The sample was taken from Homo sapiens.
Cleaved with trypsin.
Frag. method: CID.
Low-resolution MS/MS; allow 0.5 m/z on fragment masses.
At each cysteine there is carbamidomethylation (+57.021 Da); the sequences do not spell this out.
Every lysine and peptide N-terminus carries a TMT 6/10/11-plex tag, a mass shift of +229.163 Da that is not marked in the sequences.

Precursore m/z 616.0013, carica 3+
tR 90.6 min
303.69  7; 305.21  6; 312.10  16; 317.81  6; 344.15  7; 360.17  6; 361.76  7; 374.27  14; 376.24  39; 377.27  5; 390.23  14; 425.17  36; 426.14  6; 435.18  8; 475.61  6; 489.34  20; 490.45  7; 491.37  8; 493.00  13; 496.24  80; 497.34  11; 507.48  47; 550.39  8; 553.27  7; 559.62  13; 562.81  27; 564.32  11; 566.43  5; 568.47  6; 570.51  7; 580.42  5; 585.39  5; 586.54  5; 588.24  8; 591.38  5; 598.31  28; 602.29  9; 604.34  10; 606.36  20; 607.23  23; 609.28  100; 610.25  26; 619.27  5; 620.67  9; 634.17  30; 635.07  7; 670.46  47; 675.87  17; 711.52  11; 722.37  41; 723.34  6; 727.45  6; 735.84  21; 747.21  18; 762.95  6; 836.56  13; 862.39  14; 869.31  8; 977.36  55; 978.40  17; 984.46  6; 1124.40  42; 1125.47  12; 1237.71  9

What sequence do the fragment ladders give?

The precursor is at m/z 616.0013, its charge is 3+, and its neutral mass is 1844.982 Da.

y ions, from the C-terminus, starting at water plus a proton (19.018):
y2 312.10: +293.08 = a gap (could be H + R, in either order)
y3 425.17: +113.07 = L/I
y4 496.24: +71.07 = A
y5 609.28: +113.04 = L/I
y6 722.37: +113.09 = L/I
y7 869.31: +146.94 = F
y8 984.46: +115.15 = D
From the last y ion to the intact peptide (MH+): 861.53 = an unread stretch

b ions, from the N-terminus, starting at a proton (1.007):
b1 390.23: +389.22 = C(+57.02) with the terminal +229.16
b3 634.17: +243.94 = a gap (could be D + E, or F + P, or L/I + M, or M(+15.99) + P, in either order)
b4 747.21: +113.04 = L/I
b5 862.39: +115.18 = D
b6 977.36: +114.97 = D
b7 1124.40: +147.04 = F

Putting the steps together: C{243.94}LDDFLLAL{293.08}. This is not a full sequence. L is written for L/I.

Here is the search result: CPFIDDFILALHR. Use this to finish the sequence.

PF accounts for the 243.94 gap (calc. 244.121).
HR accounts for the 293.08 gap (calc. 293.160).
Whole peptide: calculated 1844.981 Da, measured 1844.982.

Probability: 0.99
Peak labels: 305.21 [y5++]; 312.10 [y2]; 361.76 [y6++]; 374.27 [b4++]; 390.23 [b1]; 425.17 [y3]; 426.14 [y3 iso1]; 435.18 [y7++]; 489.34 [b6++]; 493.00 [y8++]; 496.24 [y4]; 497.34 [y4 iso1]; 550.39 [y9++]; 562.81 [b7++]; 591.38 [y5-H2O]; 607.23 [y10++]; 609.28 [y5]; 610.25 [y5 iso1]; 619.27 [b8++]; 634.17 [b3]; 635.07 [b3 iso1]; 675.87 [b9++]; 711.52 [b10++]; 722.37 [y6]; 723.34 [y6 iso1]; 747.21 [b4]; 836.56 [b12++]; 862.39 [b5]; 869.31 [y7]; 977.36 [b6]; 978.40 [b6 iso1]; 984.46 [y8]; 1124.40 [b7]; 1125.47 [b7 iso1]